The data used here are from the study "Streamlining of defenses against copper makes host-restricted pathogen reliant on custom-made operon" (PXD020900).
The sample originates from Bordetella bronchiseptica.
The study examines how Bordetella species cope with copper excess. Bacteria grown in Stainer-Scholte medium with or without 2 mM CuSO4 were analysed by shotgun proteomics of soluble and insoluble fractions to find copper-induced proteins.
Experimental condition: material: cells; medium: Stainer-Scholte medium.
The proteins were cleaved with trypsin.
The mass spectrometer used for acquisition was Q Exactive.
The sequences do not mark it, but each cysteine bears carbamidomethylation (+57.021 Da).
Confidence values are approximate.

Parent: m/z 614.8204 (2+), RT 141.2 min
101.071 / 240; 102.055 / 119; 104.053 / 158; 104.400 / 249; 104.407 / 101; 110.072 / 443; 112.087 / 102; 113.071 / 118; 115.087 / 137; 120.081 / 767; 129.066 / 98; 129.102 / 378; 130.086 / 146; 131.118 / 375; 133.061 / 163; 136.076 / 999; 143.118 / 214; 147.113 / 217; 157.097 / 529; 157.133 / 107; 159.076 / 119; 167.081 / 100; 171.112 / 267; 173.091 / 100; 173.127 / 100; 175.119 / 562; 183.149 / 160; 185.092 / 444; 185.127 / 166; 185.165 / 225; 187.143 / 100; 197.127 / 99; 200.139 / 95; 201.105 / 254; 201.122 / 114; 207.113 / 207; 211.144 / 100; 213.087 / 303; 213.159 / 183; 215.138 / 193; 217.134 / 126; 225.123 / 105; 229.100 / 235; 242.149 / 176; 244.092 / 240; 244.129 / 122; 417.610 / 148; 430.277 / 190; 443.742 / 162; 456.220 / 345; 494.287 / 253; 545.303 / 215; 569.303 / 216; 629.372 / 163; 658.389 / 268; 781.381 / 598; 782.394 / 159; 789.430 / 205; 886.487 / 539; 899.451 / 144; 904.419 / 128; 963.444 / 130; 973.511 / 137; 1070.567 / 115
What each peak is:
y1 +R 175.12
y4 +AIA 430.28
y5 +D 545.30
y6 +L 658.39
y7 +M 789.43
y8 +P 886.49
y8 2+ 443.74
y9 +S 973.51
y10 +P 1070.57
b2 +GT 159.08
immonium M 104.05
immonium R-NH3 112.09
Possible sequences:
1. GTPSPMLDAIAR | 0.99
Mods: none
Theoretical neutral mass: 1227.6282 Da
Precursor mass error: -1.6 ppm
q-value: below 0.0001
Protein's organism: Bordetella bronchiseptica